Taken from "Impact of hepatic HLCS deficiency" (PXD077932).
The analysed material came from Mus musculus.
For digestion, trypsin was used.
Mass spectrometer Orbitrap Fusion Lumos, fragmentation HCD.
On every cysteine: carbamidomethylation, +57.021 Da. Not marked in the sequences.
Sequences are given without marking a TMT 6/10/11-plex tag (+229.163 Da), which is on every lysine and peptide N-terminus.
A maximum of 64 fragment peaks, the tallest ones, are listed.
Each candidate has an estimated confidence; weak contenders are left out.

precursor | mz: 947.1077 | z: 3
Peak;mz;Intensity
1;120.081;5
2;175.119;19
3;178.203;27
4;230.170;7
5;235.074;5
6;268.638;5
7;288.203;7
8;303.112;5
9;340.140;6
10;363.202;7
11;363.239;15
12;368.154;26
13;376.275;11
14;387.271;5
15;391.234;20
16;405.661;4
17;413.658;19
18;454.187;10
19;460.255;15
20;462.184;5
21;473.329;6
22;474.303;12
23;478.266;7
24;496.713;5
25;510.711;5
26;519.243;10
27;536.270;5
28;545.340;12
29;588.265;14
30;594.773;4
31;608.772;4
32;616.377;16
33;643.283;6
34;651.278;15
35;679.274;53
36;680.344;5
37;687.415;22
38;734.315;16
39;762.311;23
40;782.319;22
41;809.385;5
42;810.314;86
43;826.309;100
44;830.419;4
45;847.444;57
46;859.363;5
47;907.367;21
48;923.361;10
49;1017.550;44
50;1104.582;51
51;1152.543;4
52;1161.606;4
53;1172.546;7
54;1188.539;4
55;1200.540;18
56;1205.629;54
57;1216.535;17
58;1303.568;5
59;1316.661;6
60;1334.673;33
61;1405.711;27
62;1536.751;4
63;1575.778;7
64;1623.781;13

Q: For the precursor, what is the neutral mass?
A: First m/z − 1.00728, then × 3: 2838.301 Da.

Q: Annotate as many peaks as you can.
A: 175.119 = y1, 230.170 = cleaved tag, 288.203 = y2, 303.112 = internal-CAA, 387.271 = y3, 391.234 = internal-PPPV, 474.303 = y4, 478.266 = internal-PPPVS, 519.243 = b2, 545.340 = y5, 616.377 = y6, 651.278 = a3, 679.274 = b3, 687.415 = y7, 762.311 = b4-CH4SO, 826.309 = b4, 830.419 = y8-NH3, 847.444 = y8, 859.363 = b5-CH4SO, 923.361 = b5, 1017.550 = y10, 1104.582 = y11, 1152.543 = b8-CH4SO, 1188.539 = a8, 1205.629 = y12, 1216.535 = b8, 1303.568 = b9, 1316.661 = y13-H2O, 1334.673 = y13, 1405.711 = y14, 1536.751 = y15, 1623.781 = y16

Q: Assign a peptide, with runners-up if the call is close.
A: ECCM(+15.99)PPPVSMAETSAVCAAASVLR (0.99)